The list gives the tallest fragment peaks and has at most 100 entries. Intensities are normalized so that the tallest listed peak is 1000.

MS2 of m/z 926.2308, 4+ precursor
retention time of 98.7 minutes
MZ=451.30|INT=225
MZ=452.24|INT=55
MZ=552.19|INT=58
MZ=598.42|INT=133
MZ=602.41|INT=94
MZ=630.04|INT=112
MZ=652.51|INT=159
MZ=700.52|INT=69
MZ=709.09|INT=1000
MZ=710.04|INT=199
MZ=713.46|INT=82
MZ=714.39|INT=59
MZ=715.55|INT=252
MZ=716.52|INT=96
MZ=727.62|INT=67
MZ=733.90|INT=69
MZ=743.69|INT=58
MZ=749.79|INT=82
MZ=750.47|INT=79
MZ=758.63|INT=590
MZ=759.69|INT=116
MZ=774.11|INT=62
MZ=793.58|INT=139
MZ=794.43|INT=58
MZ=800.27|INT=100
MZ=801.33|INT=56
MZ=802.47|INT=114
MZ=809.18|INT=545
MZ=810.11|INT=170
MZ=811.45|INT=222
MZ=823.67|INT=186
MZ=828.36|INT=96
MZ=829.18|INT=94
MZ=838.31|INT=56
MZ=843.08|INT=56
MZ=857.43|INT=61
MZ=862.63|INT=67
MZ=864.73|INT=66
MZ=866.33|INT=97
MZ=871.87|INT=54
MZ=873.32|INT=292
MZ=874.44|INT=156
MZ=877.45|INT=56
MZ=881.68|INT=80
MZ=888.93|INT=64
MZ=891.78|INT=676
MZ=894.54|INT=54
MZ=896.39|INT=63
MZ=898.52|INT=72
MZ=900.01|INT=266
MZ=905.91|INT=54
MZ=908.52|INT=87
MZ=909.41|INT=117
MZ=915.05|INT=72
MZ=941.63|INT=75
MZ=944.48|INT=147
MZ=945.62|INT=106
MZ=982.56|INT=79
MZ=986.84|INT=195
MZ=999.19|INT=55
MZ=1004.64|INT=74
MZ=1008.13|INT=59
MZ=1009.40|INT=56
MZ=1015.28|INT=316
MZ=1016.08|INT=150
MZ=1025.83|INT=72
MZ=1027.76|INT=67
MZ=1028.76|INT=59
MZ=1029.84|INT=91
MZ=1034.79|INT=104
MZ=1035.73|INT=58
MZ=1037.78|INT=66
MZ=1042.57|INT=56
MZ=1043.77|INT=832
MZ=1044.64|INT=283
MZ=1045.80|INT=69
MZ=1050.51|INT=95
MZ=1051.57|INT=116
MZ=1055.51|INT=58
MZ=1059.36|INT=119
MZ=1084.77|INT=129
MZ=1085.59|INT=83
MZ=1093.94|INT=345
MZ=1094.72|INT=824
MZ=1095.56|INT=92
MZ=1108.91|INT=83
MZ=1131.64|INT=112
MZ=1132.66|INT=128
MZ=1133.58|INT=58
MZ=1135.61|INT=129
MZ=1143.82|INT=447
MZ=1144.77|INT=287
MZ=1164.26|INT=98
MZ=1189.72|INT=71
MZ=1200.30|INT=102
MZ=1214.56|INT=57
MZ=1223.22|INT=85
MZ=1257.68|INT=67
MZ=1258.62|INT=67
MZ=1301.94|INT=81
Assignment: [+304.2071]-AILLSSDGQNLVTGGDN[+0.9840]GVVEVWQAC[+57.0215]DFK[+304.2071] (prob. 0.80)
Fragment annotation: 451.30 y1, 452.24 y1 iso1, 598.42 y2, 602.41 b3, 630.04 y7²⁺, 709.09 b11²⁺, 713.46 y3, 715.55 b4, 716.52 b4 iso1, 758.63 b12²⁺, 793.58 y10²⁺, 802.47 b5, 809.18 b13²⁺, 866.33 b15²⁺, 873.32 y4, 874.44 y4 iso1, 944.48 y5, 945.62 y5 iso1, 986.84 y14²⁺, 1004.64 b7, 1015.28 y15²⁺, 1043.77 y16²⁺, 1055.51 y6-NH3, 1059.36 b19²⁺, 1093.94 y17²⁺, 1108.91 b20²⁺, 1143.82 y18²⁺, 1164.26 b21-H2O²⁺, 1189.72 b9, 1200.30 y19²⁺

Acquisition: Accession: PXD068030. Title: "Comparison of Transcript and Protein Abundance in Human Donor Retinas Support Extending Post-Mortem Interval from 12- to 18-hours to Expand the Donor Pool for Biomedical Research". Taxonomy: Homo sapiens. Digestion: trypsin. Measured on Orbitrap Eclipse (CID). Fragments were measured at unit resolution, so match them within 0.5 m/z.